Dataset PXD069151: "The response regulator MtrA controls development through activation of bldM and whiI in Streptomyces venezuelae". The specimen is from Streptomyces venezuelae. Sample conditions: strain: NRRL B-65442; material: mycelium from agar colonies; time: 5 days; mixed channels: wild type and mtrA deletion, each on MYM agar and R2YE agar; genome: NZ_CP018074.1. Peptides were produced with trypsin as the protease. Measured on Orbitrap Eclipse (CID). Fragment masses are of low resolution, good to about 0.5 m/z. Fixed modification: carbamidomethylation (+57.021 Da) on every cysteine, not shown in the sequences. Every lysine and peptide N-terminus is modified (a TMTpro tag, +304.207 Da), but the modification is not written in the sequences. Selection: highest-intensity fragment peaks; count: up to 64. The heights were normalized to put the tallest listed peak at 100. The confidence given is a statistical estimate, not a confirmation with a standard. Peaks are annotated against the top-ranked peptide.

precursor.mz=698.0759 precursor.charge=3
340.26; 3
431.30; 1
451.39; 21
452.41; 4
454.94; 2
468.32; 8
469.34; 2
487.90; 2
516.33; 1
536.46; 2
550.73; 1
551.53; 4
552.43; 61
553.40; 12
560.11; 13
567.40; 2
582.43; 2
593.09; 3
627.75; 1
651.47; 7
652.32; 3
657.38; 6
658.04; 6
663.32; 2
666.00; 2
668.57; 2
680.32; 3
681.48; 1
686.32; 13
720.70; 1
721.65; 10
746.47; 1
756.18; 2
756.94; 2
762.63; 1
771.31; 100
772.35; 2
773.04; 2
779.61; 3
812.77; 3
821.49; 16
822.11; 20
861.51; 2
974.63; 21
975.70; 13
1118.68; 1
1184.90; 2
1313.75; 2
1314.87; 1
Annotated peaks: 451.39 = y1; 452.41 = y1 M+1; 487.90 = b6^2; 536.46 = b7^2; 552.43 = y2; 553.40 = y2 M+1; 560.11 = y7^2; 593.09 = b8^2; 651.47 = y3; 652.32 = y3 M+1; 657.38 = b9^2; 721.65 = b10^2; 746.47 = b4; 771.31 = b11^2; 779.61 = y4; 821.49 = b12^2; 861.51 = b5; 974.63 = b6; 975.70 = b6 M+1; 1118.68 = y7; 1313.75 = b9; 1314.87 = b9 M+1
Proposed peptides:
- VNVEDLPLEQVTK (confidence 0.99)
Calculated mass: 2091.2073 Da
Precursor error: -0.7 ppm
Bond coverage: 9 of 12
Specificity: one end was not made by the enzyme
Stretches of unproven order: V1-E4